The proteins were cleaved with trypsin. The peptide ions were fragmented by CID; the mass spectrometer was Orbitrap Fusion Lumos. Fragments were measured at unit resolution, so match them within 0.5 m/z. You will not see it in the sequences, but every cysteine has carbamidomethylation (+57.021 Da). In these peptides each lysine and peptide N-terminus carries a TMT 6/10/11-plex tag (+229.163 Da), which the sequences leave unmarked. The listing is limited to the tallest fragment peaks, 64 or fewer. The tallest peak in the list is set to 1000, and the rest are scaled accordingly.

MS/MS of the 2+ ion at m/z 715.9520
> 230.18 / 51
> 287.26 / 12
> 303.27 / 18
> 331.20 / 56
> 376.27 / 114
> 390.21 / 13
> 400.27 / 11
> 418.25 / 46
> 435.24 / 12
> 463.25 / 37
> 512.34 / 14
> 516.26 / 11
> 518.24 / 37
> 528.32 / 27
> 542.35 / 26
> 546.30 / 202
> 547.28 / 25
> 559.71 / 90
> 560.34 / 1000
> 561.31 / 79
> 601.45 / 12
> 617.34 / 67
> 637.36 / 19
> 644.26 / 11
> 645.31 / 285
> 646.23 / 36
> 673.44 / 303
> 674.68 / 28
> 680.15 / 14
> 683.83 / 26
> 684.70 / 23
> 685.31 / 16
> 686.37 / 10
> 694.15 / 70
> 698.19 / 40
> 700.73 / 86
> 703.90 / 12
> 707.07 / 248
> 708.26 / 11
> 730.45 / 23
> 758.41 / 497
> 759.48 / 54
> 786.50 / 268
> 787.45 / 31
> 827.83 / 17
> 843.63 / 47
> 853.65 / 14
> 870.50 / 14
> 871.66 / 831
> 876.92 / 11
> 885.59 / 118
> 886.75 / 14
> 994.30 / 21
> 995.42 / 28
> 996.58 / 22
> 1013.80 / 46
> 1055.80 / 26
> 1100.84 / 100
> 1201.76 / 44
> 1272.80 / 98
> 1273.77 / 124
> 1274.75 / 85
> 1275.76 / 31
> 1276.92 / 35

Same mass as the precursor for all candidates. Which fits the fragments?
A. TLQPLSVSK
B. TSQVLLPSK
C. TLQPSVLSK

TSQVLLPSK, listed as B. b and y ions that find a matching peak: 5 for A, 15 for B and 5 for C.

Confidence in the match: near certain
Peak assignments:
560.34: y3
871.66: b6
758.41: b5
673.44: y4
645.31: b4
786.50: y5
707.07: parent-H2O 2+
546.30: b3
885.59: y6
376.27: y1
1100.84: y8
561.31: y3 isotope
617.34: a4
331.20: b1
759.48: b5 isotope
843.63: a6
1013.80: y7
418.25: b2
518.24: a3
463.25: y2
646.23: b4 isotope
787.45: y5 isotope
528.32: b3-H2O
542.35: y3-H2O
547.28: b3 isotope
730.45: a5
886.75: y6 isotope
390.21: a2
400.27: b2-H2O